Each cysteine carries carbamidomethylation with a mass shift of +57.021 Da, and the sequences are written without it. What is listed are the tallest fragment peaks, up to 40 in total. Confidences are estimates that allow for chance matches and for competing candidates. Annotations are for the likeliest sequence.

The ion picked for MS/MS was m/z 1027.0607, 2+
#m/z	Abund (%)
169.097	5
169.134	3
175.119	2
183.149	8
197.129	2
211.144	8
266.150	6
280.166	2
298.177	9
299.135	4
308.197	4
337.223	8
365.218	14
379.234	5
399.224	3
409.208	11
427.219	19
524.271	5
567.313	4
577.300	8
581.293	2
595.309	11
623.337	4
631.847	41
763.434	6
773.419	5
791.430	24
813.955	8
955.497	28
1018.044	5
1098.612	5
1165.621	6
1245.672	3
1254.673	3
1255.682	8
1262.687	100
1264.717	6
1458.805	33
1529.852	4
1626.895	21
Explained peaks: 175.119 -> y(1)+, 955.497 -> y(8)+, 1262.687 -> y(11)+, 631.847 -> y(11)++, 1458.805 -> y(13)+, 1529.852 -> y(14)+, 1626.895 -> y(15)+, 813.955 -> y(15)++, 211.144 -> b(2)+, 298.177 -> b(3)+, 427.219 -> b(4)+, 524.271 -> b(5)+, 595.309 -> b(6)+, 791.430 -> b(8)+, 1098.612 -> b(11)+, 623.337 -> y(11)-NH3++, 280.166 -> b(3)-H2O+, 409.208 -> b(4)-H2O+, 577.300 -> b(6)-H2O+, 773.419 -> b(8)-H2O+, 183.149 -> a(2)+, 399.224 -> a(4)+, 567.313 -> a(6)+, 763.434 -> a(8)+, 1018.044 -> precursor-H2O++, 169.097 -> internal PA, 169.134 -> internal PV-CO, 197.129 -> internal PV, 266.150 -> internal PAP, 308.197 -> internal PPI, 365.218 -> internal PAPV
Best hit: PLSEPAPVPPIPNEQQLAR, probability 99%
Molecular formula: C92H149N25O28
Monoisotopic mass: 2052.1004 Da
Error: +3.1 ppm
Share of listed intensity explained: 90%
Taxon: Homo sapiens
Precursor neutral mass: 2052.107 Da
Order not fixed by the main ion series: P1-L2, P7-V8, P9-I11, P12-A18

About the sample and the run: Biological source: Homo sapiens. Spectra were acquired by HCD fragmentation.